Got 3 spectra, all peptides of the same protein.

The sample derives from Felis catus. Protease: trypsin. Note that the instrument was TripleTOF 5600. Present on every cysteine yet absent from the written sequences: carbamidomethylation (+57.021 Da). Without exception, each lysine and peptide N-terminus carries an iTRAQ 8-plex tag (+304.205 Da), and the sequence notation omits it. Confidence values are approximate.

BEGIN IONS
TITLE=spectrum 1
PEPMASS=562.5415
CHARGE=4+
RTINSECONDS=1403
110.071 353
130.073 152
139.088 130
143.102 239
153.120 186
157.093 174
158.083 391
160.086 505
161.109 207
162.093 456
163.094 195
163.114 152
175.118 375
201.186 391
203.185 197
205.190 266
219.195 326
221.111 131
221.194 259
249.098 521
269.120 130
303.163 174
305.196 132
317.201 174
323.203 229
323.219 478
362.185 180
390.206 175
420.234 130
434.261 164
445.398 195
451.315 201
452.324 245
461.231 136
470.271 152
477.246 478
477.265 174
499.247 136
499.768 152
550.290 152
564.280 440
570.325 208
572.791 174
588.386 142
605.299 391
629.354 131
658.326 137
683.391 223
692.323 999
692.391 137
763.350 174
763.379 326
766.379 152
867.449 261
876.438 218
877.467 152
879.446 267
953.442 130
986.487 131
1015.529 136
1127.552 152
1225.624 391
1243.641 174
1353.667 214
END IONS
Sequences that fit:
1. QHLSNMEVQLASQSSQR: 0.99
Assignments:
- y6, 692.32
- y4, 477.25
- b7-NH3^2, 564.28
- y5, 605.30
- b8-H2O, 1225.62
- y1, 175.12
- immonium H, 110.07
- y7, 763.38
- b5-NH3, 867.45
- y8, 876.44
- b9-H2O, 1353.67
- b2, 570.33
- y3, 390.21
- b7^2, 572.79
- b8, 1243.64
- b7-NH3, 1127.55
- b6, 1015.53
- y9-H2O, 986.49

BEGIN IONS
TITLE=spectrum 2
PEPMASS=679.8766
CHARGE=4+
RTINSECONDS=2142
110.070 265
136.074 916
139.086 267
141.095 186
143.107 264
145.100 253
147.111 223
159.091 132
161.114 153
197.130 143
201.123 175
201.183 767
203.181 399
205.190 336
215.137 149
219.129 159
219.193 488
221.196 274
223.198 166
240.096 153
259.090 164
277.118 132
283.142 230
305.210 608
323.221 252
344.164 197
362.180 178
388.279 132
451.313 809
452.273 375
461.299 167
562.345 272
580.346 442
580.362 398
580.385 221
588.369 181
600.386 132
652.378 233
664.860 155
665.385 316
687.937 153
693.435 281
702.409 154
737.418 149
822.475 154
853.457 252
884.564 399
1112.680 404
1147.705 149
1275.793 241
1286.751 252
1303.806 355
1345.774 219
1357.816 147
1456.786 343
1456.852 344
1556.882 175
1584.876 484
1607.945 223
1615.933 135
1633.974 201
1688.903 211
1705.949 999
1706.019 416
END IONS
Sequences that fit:
1. FKVESEQQYFEIEK: 0.99
Assignments:
- immonium Y, 136.07
- y1, 451.31
- cleaved tag, 305.21
- b8, 1584.88
- b4, 1112.68
- b2, 884.56
- y2, 580.36
- b1, 452.27
- b7, 1456.85
- y3, 693.44
- y2-H2O, 562.35
- y4, 822.48

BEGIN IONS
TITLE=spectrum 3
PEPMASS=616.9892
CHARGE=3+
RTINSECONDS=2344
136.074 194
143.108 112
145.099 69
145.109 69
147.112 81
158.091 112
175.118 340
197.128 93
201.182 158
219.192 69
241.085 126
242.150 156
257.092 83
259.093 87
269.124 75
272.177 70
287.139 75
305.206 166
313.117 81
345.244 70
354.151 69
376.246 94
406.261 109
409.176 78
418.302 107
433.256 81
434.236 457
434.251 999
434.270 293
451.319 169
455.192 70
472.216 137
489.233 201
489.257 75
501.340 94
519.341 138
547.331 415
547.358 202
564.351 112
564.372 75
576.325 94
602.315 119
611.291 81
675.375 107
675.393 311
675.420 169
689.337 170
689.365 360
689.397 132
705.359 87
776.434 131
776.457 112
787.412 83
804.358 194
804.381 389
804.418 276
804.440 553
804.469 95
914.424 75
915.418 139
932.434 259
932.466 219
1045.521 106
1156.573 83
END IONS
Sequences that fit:
1. ELQELQDSLNAER: 0.99
Assignments:
- b1, 434.25
- b4, 804.44
- b2, 547.33
- y7, 804.38
- y6, 689.37
- y1, 175.12
- b3, 675.39
- y8, 932.43
- y4, 489.23
- internal-LQ, 242.15
- y8-NH3, 915.42
- a2, 519.34
- y4-NH3, 472.22
- a4, 776.43
- y5, 602.32
- y1-NH3, 158.09
- a1, 406.26
- y9, 1045.52
- b4-NH3, 787.41
- y10-H2O, 1156.57
- y2-NH3, 287.14
- y8-H2O, 914.42

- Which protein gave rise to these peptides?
  Nucleoprotein TPR (TPR, A0ABI7WAT2).